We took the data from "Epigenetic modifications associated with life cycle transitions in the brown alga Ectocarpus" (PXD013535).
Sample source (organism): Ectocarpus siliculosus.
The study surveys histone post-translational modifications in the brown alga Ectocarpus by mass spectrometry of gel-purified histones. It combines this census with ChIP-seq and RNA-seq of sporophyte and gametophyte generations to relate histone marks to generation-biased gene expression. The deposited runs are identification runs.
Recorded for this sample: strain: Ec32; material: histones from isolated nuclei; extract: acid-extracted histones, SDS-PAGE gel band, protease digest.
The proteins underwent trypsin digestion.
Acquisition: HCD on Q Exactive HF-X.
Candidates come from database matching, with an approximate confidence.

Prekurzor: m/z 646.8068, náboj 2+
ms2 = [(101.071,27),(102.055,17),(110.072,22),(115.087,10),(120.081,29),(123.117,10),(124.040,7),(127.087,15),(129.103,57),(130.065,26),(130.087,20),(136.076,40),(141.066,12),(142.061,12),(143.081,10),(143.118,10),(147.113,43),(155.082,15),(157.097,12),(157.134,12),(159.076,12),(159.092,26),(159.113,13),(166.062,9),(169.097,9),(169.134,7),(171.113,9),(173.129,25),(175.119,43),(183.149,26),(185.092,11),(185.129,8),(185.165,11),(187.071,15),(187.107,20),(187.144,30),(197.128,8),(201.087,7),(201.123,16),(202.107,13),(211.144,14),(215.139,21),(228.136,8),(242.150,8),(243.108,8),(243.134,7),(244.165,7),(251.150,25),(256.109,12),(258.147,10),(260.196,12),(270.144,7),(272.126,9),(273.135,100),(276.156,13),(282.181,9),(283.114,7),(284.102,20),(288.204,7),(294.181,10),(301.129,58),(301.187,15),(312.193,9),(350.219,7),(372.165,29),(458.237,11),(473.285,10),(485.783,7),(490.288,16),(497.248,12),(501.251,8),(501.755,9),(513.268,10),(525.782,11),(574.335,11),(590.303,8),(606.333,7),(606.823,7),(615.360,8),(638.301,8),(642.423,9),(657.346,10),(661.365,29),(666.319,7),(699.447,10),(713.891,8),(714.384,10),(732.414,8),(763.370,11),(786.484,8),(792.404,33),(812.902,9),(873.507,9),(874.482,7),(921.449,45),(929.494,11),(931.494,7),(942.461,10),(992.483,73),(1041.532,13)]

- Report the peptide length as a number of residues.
  The peptide has 11 residues.

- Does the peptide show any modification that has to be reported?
  No modification to report.

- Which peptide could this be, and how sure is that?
  NWAEMSTGQLR [near certain, 99%]

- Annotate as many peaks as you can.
  101.071 = imm. Q | 102.055 = imm. E | 159.092 = imm. W | 175.119 = y1 | 273.135 = a2 | 284.102 = b2-NH3 | 288.204 = y2 | 301.129 = b2 | 372.165 = b3 | 473.285 = y4 | 574.335 = y5 | 638.301 = precursor-NH3^2+ | 661.365 = y6 | 792.404 = y7 | 921.449 = y8 | 992.483 = y9

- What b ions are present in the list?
  b2 and b3.

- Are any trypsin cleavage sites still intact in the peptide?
  None present.